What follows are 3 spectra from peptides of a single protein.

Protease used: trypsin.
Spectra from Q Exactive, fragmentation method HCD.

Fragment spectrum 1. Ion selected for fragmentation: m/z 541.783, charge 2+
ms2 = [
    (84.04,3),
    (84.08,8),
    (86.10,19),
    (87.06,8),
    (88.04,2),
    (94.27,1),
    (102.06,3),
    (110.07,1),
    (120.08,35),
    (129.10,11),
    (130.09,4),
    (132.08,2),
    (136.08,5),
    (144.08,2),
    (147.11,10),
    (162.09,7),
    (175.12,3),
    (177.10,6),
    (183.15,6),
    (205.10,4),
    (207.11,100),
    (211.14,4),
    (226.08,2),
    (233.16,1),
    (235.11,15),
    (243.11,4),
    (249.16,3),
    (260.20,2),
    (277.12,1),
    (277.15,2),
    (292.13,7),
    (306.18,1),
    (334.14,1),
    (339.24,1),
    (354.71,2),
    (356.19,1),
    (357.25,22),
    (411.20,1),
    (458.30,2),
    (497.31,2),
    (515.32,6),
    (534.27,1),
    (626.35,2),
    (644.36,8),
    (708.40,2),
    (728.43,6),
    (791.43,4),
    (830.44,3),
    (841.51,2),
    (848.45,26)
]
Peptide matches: {"SFGFEGTPIK": 0.99}
Matched peaks:
207.11 a2
120.08 F immonium
848.45 y8
357.25 y3
86.10 L/I immonium
235.11 b2
129.10 y1-H2O
147.11 y1
644.36 y6
84.08 K-NH3 immonium
292.13 b3
177.10 int(FG-CO)
515.32 y5
183.15 int(PI-CO)
211.14 int(PI)
130.09 y1-NH3
791.43 y7
205.10 int(FG)
830.44 y8-H2O
102.06 E immonium
249.16 y5-H2O^2+
84.04 E-H2O immonium
626.35 y6-H2O
497.31 y5-H2O
260.20 y2
458.30 y4
277.12 int(FE)
339.24 y3-H2O
334.14 int(GFE)

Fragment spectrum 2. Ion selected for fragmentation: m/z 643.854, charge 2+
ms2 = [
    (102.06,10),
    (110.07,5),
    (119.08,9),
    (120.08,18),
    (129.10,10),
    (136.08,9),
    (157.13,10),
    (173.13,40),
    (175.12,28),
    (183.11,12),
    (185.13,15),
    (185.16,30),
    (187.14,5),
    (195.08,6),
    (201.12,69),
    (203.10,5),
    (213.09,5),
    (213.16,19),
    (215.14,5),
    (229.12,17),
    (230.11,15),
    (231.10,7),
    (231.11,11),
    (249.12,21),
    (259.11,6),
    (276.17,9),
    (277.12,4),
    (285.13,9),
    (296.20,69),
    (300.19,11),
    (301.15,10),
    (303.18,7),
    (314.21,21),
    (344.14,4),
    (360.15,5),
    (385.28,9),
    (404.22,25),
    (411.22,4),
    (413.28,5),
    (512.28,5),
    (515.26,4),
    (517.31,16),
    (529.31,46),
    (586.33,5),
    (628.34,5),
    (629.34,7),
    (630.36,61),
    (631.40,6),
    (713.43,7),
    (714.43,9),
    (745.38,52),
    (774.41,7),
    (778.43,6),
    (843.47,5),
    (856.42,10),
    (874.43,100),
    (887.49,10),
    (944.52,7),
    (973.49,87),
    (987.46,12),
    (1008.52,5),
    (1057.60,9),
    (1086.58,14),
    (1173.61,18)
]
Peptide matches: {"ISIVEDTPGVTR": 0.99}
Matched peaks:
874.43 y8
973.49 y9
296.20 b3-H2O
201.12 b2
630.36 y6
745.38 y7
529.31 y5
173.13 a2
185.16 int(IV-CO)
175.12 y1
314.21 b3
213.16 int(IV)
1173.61 y11
229.12 int(VE)
1086.58 y10
183.11 b2-H2O
300.19 int(SIV)
856.42 y8-H2O
102.06 E immonium
385.28 a4
276.17 y2
512.28 y5-NH3
413.28 b4
344.14 int(VED)

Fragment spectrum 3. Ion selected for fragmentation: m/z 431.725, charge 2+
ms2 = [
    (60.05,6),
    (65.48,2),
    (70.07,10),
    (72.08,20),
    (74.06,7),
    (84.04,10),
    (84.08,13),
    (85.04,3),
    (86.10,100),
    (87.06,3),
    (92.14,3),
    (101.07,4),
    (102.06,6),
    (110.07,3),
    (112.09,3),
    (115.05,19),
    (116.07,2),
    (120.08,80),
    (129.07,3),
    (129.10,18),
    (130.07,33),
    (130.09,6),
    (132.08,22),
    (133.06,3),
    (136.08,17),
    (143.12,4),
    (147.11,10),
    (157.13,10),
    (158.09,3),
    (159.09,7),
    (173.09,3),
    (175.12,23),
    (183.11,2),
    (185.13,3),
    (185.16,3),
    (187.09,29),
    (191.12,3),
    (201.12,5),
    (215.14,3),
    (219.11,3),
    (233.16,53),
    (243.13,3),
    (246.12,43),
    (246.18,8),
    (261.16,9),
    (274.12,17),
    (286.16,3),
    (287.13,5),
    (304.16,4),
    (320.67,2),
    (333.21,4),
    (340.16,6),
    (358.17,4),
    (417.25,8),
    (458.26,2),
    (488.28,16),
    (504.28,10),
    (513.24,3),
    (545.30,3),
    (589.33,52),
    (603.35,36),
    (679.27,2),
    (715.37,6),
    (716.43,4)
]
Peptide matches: {"SWTAIER": 0.98}
Matched peaks:
86.10 L/I immonium
589.33 y5
246.12 a2
175.12 y1
274.12 b2
488.28 y4
84.04 E-H2O immonium
417.25 y3
74.06 T immonium
159.09 W immonium
102.06 E immonium
60.05 a1
287.13 y2-NH3
304.16 y2
158.09 y1-NH3
286.16 y5-H2O^2+
112.09 R-NH3 immonium

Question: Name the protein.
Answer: GTPase Der (der, A3DE77, Acetivibrio thermocellus).

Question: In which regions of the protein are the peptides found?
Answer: ISIVEDTPGVTR (28-39), SWTAIER (253-259), SFGFEGTPIK (422-431).

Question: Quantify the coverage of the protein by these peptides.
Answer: Residue count: 29 covered of 440 total (7%).